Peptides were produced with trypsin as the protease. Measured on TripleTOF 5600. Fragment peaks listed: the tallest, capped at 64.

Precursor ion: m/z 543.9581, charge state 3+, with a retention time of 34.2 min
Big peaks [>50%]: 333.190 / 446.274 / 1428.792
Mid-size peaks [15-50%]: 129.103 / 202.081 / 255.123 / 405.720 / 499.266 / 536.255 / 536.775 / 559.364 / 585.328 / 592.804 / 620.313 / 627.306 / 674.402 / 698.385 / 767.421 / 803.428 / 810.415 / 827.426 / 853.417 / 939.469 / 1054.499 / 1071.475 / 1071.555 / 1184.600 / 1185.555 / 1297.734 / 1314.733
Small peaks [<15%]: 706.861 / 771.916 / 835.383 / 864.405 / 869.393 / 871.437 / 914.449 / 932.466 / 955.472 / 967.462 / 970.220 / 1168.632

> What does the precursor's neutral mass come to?
That works out to 1628.852 Da: (m/z − 1.00728) × 3.

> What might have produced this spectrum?
SNNIRIEEDLLGTR
ID confidence: confident, 99%

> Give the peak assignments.
b2 (202.081) | y3 (333.190) | y4 (446.274) | b9^2 (536.255) | y5 (559.364) | b10^2 (592.804) | b6 (698.385) | y13^2 (771.916) | y7 (803.428) | b7-17 (810.415) | b7 (827.426) | y8-18 (914.449) | y8 (932.466) | b8-17 (939.469) | b9-17 (1054.499) | b10 (1184.600) | y11-17 (1297.734) | y11 (1314.733) | y12 (1428.792)

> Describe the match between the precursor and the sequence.
With a calculated m/z of 543.9567, the error comes to +2.6 ppm.

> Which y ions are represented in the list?
y3, y4, y5, y7, y8, y11, y12 and y13.

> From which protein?
Aspartate ammonia-lyase (aspA, Q8XDS0, Escherichia coli), residues 2 to 15.

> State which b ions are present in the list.
b2, b6, b7, b9 and b10.